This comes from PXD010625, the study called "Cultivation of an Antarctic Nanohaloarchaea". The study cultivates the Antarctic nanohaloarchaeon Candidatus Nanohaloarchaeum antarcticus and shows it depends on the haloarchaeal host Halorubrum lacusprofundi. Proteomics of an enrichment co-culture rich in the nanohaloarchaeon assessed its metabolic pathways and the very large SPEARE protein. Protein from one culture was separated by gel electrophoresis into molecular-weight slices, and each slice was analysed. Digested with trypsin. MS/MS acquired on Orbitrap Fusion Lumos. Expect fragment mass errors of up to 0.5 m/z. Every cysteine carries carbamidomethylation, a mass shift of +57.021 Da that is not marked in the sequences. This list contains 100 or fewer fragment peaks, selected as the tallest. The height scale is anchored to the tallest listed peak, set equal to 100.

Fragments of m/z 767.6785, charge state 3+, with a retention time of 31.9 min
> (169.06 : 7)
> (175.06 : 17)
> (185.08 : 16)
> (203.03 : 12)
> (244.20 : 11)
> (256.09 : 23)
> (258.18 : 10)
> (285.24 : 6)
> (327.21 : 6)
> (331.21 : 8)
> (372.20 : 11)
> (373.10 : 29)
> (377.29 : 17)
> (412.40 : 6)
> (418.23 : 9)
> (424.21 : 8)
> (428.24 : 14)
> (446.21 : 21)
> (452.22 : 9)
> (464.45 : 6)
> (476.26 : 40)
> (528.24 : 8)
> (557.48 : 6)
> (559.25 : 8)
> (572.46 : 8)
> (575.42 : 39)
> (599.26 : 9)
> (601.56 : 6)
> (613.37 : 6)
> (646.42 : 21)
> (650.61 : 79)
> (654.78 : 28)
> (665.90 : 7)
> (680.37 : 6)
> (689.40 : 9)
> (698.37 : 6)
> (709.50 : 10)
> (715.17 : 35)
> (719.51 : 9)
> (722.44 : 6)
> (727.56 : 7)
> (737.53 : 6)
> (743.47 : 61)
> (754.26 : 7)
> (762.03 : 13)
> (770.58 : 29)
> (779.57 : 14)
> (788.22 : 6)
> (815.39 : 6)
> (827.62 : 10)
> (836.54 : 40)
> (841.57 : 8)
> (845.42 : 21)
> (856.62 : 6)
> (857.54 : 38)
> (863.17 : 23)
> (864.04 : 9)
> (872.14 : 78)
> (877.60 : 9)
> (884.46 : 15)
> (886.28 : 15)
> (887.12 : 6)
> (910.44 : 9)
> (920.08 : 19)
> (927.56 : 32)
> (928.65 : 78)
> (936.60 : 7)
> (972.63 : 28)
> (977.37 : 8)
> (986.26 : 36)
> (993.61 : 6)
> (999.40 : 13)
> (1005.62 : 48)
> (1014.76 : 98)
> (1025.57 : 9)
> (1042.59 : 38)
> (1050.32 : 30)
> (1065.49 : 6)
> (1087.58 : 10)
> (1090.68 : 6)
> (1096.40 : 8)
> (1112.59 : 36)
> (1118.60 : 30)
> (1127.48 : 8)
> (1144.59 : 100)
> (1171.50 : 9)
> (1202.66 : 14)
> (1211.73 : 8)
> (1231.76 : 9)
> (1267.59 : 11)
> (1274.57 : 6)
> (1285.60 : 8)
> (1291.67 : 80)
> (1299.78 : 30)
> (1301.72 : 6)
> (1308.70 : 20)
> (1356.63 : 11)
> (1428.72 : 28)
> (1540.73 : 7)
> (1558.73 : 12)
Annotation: y3+ +MAR (377.29); y4+ +V (476.26); y5+ +V (575.42); y6+ +A (646.42); y7+ +P (743.47); y7++ (372.20); y8+ +N (857.54); y9+ +D (972.63); y10+ +D (1087.58); y11+ +G (1144.59); y12+ +F (1291.67); y13+ +H (1428.72); y13++ (715.17); y15++ +DQ (836.54); y16++ +A (872.14); y17++ +I (928.65); y18++ +D (986.26); y19++ +G (1014.76); y20++ +A (1050.32); b2+ +DS (203.03); b4+ +AG (331.21); b5+ +D (446.21); b6+ +I (559.25); b15+ (1558.73); y15-H2O++ (827.62); y19-H2O++ (1005.62); b2-H2O+ (185.08); b3-H2O+ (256.09); b5-H2O+ (428.24); b15-H2O+ (1540.73); a5+ (418.23); a9+ (845.42); y1+ or a2+ (175.06); parent-H2O+++ (762.03)
Sequence: DSAGDIADQHFGDDNPAVVMAR
Certainty: 0.99
Modified residues: none
Elemental formula: C95H145N29O36S
Precursor mass error: +0.4 ppm
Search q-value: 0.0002
Neutral mass: 2300.014 Da